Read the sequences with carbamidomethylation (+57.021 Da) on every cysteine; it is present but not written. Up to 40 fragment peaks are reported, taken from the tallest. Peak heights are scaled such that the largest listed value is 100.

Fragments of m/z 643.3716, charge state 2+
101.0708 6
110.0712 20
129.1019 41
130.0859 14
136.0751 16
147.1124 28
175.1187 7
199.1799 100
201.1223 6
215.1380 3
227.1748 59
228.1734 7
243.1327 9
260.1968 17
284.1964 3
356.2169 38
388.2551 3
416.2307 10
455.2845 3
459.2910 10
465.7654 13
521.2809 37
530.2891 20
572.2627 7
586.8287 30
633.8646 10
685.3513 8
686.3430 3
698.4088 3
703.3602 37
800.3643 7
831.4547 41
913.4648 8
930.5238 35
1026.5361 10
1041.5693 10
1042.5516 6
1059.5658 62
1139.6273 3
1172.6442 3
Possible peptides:
* IIEVKDEAQIK (99%)
Modifications: none; Backbone bonds with an ion: 10 of 10
Peak assignments:
101.0708 6 immonium Q
110.0712 20 ?
129.1019 41 y1-H2O
130.0859 14 y1-NH3
136.0751 16 ?
147.1124 28 y1
175.1187 7 ?
199.1799 100 a2
201.1223 6 ?
215.1380 3 internal IE-CO
227.1748 59 b2
228.1734 7 ?
243.1327 9 internal IE
260.1968 17 y2
284.1964 3 ?
356.2169 38 b3
388.2551 3 y3
416.2307 10 y7^2
455.2845 3 b4
459.2910 10 y4
465.7654 13 y8^2
521.2809 37 y9-H2O^2
530.2891 20 y9^2
572.2627 7 ?
586.8287 30 y10^2
633.8646 10 ?
685.3513 8 y6-H2O
686.3430 3 ?
698.4088 3 b6
703.3602 37 y6
800.3643 7 ?
831.4547 41 y7
913.4648 8 ?
930.5238 35 y8
1026.5361 10 b9
1041.5693 10 ?
1042.5516 6 ?
1059.5658 62 y9
1139.6273 3 b10
1172.6442 3 y10

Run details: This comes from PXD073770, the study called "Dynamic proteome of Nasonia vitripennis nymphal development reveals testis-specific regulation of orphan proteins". The biological source of the sample is Nasonia vitripennis. Proteolysis: trypsin. The data come from Q Exactive HF.